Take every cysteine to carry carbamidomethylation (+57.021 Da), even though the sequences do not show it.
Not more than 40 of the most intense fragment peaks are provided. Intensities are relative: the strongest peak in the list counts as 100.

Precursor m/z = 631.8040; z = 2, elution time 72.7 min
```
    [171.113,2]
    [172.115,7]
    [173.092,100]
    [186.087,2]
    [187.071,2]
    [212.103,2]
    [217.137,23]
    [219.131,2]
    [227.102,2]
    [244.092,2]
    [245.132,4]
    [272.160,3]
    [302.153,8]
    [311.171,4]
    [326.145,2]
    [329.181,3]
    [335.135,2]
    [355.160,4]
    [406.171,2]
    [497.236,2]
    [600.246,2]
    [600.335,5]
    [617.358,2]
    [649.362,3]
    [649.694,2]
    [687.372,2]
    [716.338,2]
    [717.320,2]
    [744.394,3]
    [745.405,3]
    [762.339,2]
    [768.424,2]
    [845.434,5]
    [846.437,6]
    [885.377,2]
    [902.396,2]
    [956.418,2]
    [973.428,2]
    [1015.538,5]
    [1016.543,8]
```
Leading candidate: ADGIGYNAGTAVPG (strong, 90%)
Formula: C54H83N15O20; Theoretical neutral mass: 1261.5939 Da; Error: -0.3 ppm; Cleavages seen: 5 of 13; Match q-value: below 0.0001; Precursor neutral mass: 1261.593 Da
Matched peaks: 173.092 y2, 272.160 y3, 187.071 b2, 244.092 b3, 762.339 b8, 902.396 b10-H2O, 973.428 b11-H2O, 171.113 internal GI, 186.087 internal NA, 329.181 internal GTAV, 335.135 internal GYN, 406.171 internal GYNA
Probably mixed in: MIGLTGSPEQVK (2+), giving 245.132 b2, 302.153 b3, 600.335 y5, 845.434 y8, 1015.538 y10

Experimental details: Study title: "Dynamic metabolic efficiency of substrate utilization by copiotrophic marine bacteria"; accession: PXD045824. Organisms in this study: Alteromonas macleodii and Ruegeria pomeroyi DSS-3. Sample conditions: strain: DSS-3; material: cells; medium: acetate. The protease here was trypsin. Acquired on Orbitrap Fusion.